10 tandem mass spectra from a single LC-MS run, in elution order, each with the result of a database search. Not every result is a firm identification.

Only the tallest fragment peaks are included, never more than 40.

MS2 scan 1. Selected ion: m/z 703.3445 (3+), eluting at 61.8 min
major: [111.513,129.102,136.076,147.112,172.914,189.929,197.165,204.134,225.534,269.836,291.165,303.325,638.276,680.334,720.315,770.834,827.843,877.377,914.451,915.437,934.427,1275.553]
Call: KIIVDTYGGSC(cam)PHGGGAFSGK (0.90)
Chemical formula: C92H142N26O29S | Theoretical neutral mass: 2107.0157 Da
Labelled peaks: 129.10 = y1-H2O, 136.08 = immonium Y, 147.11 = y1, 204.13 = y2, 291.17 = y3, 638.28 = y14²⁺, 680.33 = y8, 827.84 = y17²⁺, 877.38 = y18²⁺, 914.45 = y10, 1275.55 = y14

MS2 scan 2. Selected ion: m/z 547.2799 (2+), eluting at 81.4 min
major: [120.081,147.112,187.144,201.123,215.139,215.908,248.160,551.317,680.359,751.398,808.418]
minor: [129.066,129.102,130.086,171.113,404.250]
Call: GDLGAEFGVTK (0.99)
Chemical formula: C48H76N12O17 | Theoretical neutral mass: 1092.5451 Da
Labelled peaks: 120.08 = immonium F, 129.07 = GA internal, 129.10 = y1-H2O, 130.09 = y1-NH3, 147.11 = y1, 171.11 = LG internal, 201.12 = VT internal, 248.16 = y2, 404.25 = y4, 551.32 = y5, 680.36 = y6, 751.40 = y7, 808.42 = y8

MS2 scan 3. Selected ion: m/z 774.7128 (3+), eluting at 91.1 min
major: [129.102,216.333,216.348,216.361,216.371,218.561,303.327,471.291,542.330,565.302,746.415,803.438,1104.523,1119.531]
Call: KIIDGM(ox)GESTAVGDEGGFAPNLK (0.90)
Chemical formula: C99H160N26O36S | Theoretical neutral mass: 2321.1209 Da
Labelled peaks: 129.10 = y1-H2O, 471.29 = y4, 542.33 = y5, 746.42 = y7, 803.44 = y8, 1104.52 = y11, 1119.53 = b11

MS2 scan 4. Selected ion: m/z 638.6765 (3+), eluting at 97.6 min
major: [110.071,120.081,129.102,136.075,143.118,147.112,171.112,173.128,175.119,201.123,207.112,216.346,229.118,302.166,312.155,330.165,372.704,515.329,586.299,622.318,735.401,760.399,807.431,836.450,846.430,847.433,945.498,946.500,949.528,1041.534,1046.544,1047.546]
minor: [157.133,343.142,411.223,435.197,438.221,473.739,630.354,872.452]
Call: VAPEAHPVLLTEAPMNPK (0.60)
Labelled peaks: 110.07 = immonium H, 129.10 = y1-H2O, 143.12 = a2, 147.11 = y1, 171.11 = b2, 586.30 = y5, 872.45 = y16²⁺

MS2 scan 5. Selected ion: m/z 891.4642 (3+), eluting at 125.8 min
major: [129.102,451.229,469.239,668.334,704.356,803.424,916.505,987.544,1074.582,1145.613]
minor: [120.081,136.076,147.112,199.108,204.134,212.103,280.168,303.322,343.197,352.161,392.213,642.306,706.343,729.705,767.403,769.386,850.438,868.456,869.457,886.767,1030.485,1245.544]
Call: GNPTVQATVSLSDGTVASAIVPSGASTGK (0.90)
Chemical formula: C112H190N32O43 | Theoretical neutral mass: 2671.3665 Da
Labelled peaks: 129.10 = y1-H2O, 147.11 = y1, 199.11 = PT internal, 204.13 = y2, 212.10 = NP internal, 343.20 = ASAI internal, 352.16 = b4-H2O, 392.21 = y4, 451.23 = b5-H2O, 469.24 = b5, 668.33 = b7, 704.36 = y8, 769.39 = b8, 803.42 = y9, 850.44 = b9-H2O, 868.46 = b9, 869.46 = b9 iso1, 916.51 = y10, 987.54 = y11, 1074.58 = y12, 1145.61 = y13

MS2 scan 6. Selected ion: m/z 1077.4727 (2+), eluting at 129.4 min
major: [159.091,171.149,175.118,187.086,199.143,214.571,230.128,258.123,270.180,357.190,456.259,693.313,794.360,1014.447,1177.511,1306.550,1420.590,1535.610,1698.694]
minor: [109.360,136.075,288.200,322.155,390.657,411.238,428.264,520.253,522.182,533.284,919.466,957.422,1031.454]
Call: VVAWYDNEYGYTC(cam)NMLR (0.99)
Chemical formula: C96H136N24O29S2 | Theoretical neutral mass: 2152.9346 Da
Labelled peaks: 136.08 = immonium Y, 159.09 = immonium W, 171.15 = a2, 175.12 = y1, 199.14 = b2, 230.13 = AW-CO internal, 258.12 = AW internal, 270.18 = b3, 288.20 = y2, 357.19 = VAW internal, 428.26 = a4, 456.26 = b4, 520.25 = VAWY internal, 522.18 = YDNE internal, 533.28 = y4, 693.31 = y5, 794.36 = y6, 957.42 = y7, 1014.45 = y8, 1177.51 = y9, 1306.55 = y10, 1420.59 = y11, 1535.61 = y12, 1698.69 = y13

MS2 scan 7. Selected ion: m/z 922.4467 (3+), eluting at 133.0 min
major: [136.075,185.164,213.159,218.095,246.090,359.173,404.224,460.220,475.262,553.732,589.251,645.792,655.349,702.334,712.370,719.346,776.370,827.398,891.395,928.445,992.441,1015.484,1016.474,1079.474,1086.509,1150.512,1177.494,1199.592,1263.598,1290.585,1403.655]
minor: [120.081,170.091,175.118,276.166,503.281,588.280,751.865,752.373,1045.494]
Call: NMITGAAQM(ox)DGAILVIASTDGPM(ox)AQTR (0.99)
Chemical formula: C113H193N33O41S3 | Theoretical neutral mass: 2764.3194 Da
Labelled peaks: 175.12 = y1, 185.16 = LV-CO internal, 213.16 = LV internal, 218.10 = a2, 246.09 = b2, 276.17 = y2, 359.17 = b3, 404.22 = y3, 460.22 = b4, 475.26 = y4, 588.28 = b6, 655.35 = y6-CH4SO, 712.37 = y7-CH4SO, 719.35 = y6, 776.37 = y7, 827.40 = y8-CH4SO, 891.40 = y8, 928.45 = y9-CH4SO, 992.44 = y9, 1045.49 = y20-NH3²⁺, 1079.47 = y10, 1086.51 = y11-CH4SO, 1150.51 = y11, 1177.49 = b12, 1199.59 = y12-CH4SO, 1263.60 = y12, 1290.59 = b13, 1403.66 = b14

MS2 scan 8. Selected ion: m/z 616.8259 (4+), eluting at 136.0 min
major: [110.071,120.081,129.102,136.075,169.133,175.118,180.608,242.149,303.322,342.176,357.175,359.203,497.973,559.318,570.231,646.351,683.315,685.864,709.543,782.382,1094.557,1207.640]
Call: M(ox)GHIDLVAPVAHIWYVSSLPSR (0.90)
Chemical formula: C113H174N30O30S | Theoretical neutral mass: 2463.2733 Da
Labelled peaks: 110.07 = immonium H, 136.08 = immonium Y, 175.12 = y1, 342.18 = y3-NH3, 359.20 = y3, 559.32 = y5, 570.23 = b5, 646.35 = y6, 683.32 = b6, 685.86 = b13²⁺, 782.38 = b7, 1094.56 = y9, 1207.64 = y10

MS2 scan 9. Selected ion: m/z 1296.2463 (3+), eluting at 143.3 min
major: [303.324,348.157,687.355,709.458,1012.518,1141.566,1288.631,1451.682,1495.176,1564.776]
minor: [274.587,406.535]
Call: SIM(ox)YNC(cam)NPETVSTDYDTSDILYFEPIDFEHVR (0.60)
Labelled peaks: 348.16 = b3, 687.36 = y5, 1012.52 = y8, 1141.57 = y9, 1288.63 = y10, 1451.68 = y11, 1564.78 = y12

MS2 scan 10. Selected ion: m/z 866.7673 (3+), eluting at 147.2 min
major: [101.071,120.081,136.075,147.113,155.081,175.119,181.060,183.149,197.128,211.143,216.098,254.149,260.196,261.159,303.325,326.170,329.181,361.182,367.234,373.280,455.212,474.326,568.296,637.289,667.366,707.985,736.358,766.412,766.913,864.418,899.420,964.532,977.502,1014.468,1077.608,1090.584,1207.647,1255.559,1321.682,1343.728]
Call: TQVFSTYADNQPGVLIQVFEGER (0.90)
Chemical formula: C116H176N30O38 | Theoretical neutral mass: 2597.2762 Da
Labelled peaks: 101.07 = immonium Q, 120.08 = immonium F, 136.08 = immonium Y, 175.12 = y1, 254.15 = PGV internal, 329.18 = b3, 361.18 = y3, 367.23 = PGVL internal, 637.29 = y5, 736.36 = y6, 864.42 = y7, 977.50 = y8, 1090.58 = y9, 1255.56 = b11, 1343.73 = y12

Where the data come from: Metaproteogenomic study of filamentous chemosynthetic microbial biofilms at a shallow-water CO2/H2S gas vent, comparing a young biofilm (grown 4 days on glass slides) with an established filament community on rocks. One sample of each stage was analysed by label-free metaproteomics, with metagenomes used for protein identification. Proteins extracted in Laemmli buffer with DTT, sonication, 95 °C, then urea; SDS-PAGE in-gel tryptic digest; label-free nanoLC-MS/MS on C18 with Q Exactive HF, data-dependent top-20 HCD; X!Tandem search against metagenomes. Conditions of this sample: organism: microbial mat metagenome (Epsilon- and Gammaproteobacteria); material: filamentous microbial biofilm; setting: shallow-water marine gas vent, about 3 m depth; extract: total protein, Laemmli buffer and urea, in-gel trypsin digest; method: label-free nanoLC-MS/MS, C18, Q Exactive HF, data-dependent acquisition. Digested with trypsin.